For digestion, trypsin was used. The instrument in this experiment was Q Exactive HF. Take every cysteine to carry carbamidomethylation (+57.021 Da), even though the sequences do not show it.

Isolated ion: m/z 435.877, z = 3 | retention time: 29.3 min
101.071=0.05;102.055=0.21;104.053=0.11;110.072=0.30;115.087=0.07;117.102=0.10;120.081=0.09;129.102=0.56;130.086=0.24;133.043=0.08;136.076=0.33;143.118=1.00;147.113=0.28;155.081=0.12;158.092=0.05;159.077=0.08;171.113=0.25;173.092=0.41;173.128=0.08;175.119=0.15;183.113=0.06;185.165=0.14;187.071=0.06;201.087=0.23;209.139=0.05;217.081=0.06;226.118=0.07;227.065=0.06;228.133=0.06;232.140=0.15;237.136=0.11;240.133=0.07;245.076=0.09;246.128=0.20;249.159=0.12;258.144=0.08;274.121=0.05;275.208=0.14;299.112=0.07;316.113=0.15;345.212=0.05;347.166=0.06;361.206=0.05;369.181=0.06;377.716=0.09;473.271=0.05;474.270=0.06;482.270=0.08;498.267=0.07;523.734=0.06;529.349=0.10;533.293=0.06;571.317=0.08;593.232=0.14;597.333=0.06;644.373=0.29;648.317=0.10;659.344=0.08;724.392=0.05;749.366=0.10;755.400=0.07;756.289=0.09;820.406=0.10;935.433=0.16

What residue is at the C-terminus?
Lysine, written K.

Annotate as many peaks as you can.
147.113 = y1 +K; 275.208 = y2 +K; 533.293 = y4 +EE; 648.317 = y5 +D; 749.366 = y6 +T; 820.406 = y7 +A; 935.433 = y8 +D; 171.113 = b2 +GL; 129.102 = y1-H2O; 130.086 = y1-NH3; 258.144 = y4-H2O(2+); 523.734 = y9-H2O(2+); 143.118 = a2; 316.113 = internal-AED; 102.055 = immonium E

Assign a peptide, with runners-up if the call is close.
GLAEDATDEEKK
How sure: confident, 99%
Other candidates: none in contention

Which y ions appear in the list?
y1, y2, y4, y5, y6, y7 and y8.

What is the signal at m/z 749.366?
The annotation at m/z 749.366 is y6, which stands for the last 6 residues (TDEEKK), charge 1+.

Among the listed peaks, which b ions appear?
b2.

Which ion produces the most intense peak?
m/z 143.118 corresponds to a2, i.e. the first 2 residues (GL), charge 1+, minus CO.